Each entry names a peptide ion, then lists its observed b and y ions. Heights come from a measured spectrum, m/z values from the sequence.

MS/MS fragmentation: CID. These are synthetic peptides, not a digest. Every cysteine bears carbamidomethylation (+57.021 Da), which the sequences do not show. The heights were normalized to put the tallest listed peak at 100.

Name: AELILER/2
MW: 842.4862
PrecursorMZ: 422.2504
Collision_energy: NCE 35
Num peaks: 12
175.119 8 y1
201.087 54 b2
304.162 13 y2
314.171 44 b3
322.211 11 y5++
386.732 3 y6++
417.246 42 y3
427.255 3 b4
530.330 49 y4
540.339 9 b5
643.414 100 y5
669.382 4 b6

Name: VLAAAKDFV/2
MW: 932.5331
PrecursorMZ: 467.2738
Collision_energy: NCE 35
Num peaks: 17
213.160 31 b2
265.155 1 y2
284.197 9 b3
355.234 7 b4
361.198 3 y7++
380.182 1 y3
408.734 7 b8++
417.740 6 y8++
426.271 4 b5
508.277 5 y4
554.366 2 b6
579.314 14 y5
650.351 19 y6
669.393 2 b7
721.388 100 y7
816.461 14 b8
834.472 3 y8

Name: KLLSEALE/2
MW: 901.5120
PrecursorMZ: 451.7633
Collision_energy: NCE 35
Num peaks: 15
148.060 29 y1
242.186 3 b2
261.145 16 y2
286.176 2 b5++
321.695 2 b6++
332.182 9 y3
355.270 17 b3
378.237 9 b7++
442.302 96 b4
461.224 3 y4
548.256 19 y5
571.345 13 b5
642.382 27 b6
661.340 6 y6
755.466 100 b7

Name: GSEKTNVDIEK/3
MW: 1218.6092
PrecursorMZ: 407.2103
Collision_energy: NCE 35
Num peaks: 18
145.061 11 b2
147.113 6 y1
252.637 3 y4++
276.155 3 y2
302.171 6 y5++
358.682 17 b7++
359.193 9 y6++
389.239 37 y3
416.196 6 b8++
472.738 6 b9++
473.764 17 y8++
503.246 6 b5
504.266 57 y4
537.259 6 b10++
538.285 100 y9++
581.801 40 y10++
603.335 6 y5
617.289 17 b6

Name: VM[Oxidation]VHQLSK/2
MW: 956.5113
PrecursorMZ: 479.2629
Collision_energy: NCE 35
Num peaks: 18
147.113 6 y1
234.145 14 y2
242.123 1 b4++
247.111 32 b2
306.152 2 b5++
346.180 13 b3
347.229 15 y3
356.211 13 y6++
362.694 2 b6++
406.210 3 b7++
429.729 47 y7++
483.238 2 b4
611.297 10 b5
612.346 54 y5
711.415 100 y6
724.381 21 b6
811.413 16 b7
858.450 4 y7

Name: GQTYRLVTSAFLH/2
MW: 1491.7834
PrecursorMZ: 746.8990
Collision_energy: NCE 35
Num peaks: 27
269.161 9 y2
387.711 1 y7++
409.730 1 b7++
416.229 7 y3
450.198 1 b4
487.266 6 y4
522.303 2 y9++
539.288 2 b10++
574.298 10 y5
603.835 4 y10++
606.299 6 b5
612.822 8 b11++
654.359 9 y11++
669.364 8 b12++
675.346 17 y6
718.388 26 y12++
719.383 15 b6
774.414 3 y7
818.452 11 b7
887.499 2 y8
919.500 10 b8
1006.532 6 b9
1043.600 2 y9
1077.569 22 b10
1206.663 2 y10
1224.637 31 b11
1337.721 100 b12

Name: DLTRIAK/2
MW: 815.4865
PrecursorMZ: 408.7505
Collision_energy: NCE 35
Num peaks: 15
147.113 18 y1
218.150 6 y2
229.118 10 b2
244.171 2 y4++
294.695 8 y5++
300.179 2 b5++
330.166 3 b3
331.234 6 y3
335.698 3 b6++
351.237 100 y6++
486.267 11 b4
487.335 12 y4
588.383 58 y5
599.351 15 b5
670.388 56 b6